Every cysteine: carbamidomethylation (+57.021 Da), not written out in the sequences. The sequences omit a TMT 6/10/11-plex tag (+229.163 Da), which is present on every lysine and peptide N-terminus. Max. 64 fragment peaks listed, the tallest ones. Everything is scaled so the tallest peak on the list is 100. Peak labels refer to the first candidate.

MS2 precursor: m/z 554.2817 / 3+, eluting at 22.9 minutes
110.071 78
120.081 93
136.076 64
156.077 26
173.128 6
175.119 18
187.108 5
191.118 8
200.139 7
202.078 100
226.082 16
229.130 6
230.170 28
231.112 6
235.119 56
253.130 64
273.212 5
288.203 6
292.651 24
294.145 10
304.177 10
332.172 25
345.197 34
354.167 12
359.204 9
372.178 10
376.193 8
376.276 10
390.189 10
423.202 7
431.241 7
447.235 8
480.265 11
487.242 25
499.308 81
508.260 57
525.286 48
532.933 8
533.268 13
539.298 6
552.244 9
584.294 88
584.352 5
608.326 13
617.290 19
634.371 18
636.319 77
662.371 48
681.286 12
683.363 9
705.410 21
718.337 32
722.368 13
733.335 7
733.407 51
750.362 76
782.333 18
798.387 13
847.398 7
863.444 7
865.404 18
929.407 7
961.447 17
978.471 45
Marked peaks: y1 +H 156.077; y2 +P 253.130; y3 +H 390.189; y4 +P 487.242; y5 +P 584.294; y5 2+ 292.651; y6 +V 683.363; y7 +D 798.387; b1 +D 345.197; b2 +Y 508.260; b3 +Q 636.319; b4 +N 750.362; b5 +L 863.444; b6 +D 978.471; y2-H2O 235.119; y3-H2O 372.178; y8-H2O 2+ 447.235; b4-NH3 733.335; b6-NH3 961.447; a2 480.265; a3 608.326; a4 722.368; int. PPH 332.172; int. VPPH 431.241; Imm-H 110.071; Imm-Y 136.076; whole tag 230.170
Proposed sequence: DYQNLDVPPHPH - 99%
Modified residues: only the fixed ones | Elemental formula: C72[13C]4H110N19[15N]O22 | Error: +1.5 ppm | Share of listed intensity explained: 54% | Neutral mass: 1659.823 Da

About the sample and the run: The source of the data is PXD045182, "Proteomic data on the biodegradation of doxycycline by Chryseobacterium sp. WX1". The sample originates from Chryseobacterium sp. P567. Protein cleavage by trypsin. For these measurements the instrument was Orbitrap Exploris 480 and fragmentation was done by HCD.